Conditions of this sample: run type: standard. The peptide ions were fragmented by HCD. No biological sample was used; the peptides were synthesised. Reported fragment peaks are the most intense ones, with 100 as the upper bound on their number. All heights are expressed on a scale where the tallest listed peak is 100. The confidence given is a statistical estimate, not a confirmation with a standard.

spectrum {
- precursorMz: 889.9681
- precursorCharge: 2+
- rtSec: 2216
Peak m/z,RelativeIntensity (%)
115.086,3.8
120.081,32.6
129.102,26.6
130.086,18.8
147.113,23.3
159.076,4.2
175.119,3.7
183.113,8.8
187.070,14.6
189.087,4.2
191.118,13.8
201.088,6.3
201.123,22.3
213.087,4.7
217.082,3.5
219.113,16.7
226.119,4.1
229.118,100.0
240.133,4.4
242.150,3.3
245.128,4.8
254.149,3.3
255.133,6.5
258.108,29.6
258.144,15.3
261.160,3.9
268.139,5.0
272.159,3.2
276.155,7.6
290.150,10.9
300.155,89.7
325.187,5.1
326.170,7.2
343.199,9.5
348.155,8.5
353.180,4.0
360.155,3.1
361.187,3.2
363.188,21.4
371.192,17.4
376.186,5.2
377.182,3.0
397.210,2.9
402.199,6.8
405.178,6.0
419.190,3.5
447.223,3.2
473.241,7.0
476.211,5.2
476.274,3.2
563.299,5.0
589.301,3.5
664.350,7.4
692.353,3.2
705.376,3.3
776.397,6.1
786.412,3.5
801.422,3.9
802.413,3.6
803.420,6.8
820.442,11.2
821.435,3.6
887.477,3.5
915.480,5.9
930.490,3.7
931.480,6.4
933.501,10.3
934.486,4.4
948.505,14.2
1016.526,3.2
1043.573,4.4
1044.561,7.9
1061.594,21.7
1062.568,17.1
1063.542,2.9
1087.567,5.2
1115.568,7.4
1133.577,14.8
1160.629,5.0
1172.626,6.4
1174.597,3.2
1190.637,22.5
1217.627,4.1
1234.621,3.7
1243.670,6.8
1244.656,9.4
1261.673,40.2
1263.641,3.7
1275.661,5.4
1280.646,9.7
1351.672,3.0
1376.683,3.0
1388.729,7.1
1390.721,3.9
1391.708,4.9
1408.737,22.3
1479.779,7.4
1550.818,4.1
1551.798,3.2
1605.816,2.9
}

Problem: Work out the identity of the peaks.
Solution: 229.12 b2; 300.16 b3; 1261.67 y11; 120.08 Imm-F; 258.11 internal-DAA; 129.10 y1-H2O; 147.11 y1; 1190.64 y10; 1408.74 y12; 201.12 a2; 1061.59 y9; 363.19 y3; 130.09 y1-NH3; 371.19 b4; 219.11 internal-AF; 258.14 y2-H2O; 187.07 internal-DA; 948.51 y8; 191.12 internal-AF-CO; 290.15 internal-AAF; 343.20 a4; 1244.66 y11-NH3; 348.16 internal-FAE; 1044.56 y9-NH3; 276.16 y2; 664.35 y6; 1479.78 y13; 803.42 y7-NH3; 1243.67 y11-H2O; 931.48 y8-NH3; 1172.63 y10-H2O; 201.09 internal-AE; 405.18 internal-DAAF; 563.30 y5; 1391.71 y12-NH3; 189.09 internal-TS; 159.08 internal-DA-CO; 1550.82 y14; 353.18 b4-H2O; 1390.72 y12-H2O; 930.49 y8-H2O; 589.30 b6; 217.08 internal-SE; 419.19 internal-AFAE; 242.15 internal-IQ; 361.19 internal-AAFA; 272.16 a3; 476.27 y4

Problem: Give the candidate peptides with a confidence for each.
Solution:
1. LDAAFAEIQRTSLSEK, 99%

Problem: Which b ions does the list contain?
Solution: b2, b3, b4 and b6.

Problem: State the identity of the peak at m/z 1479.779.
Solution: For m/z 1479.779, the assignment is y13: the last 13 residues (AFAEIQRTSLSEK), charge 1+.

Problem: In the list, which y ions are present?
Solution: y1, y2, y3, y4, y5, y6, y8, y9, y10, y11, y12, y13 and y14.

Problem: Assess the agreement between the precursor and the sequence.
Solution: We calculate m/z 889.9678, so the error is +0.3 ppm.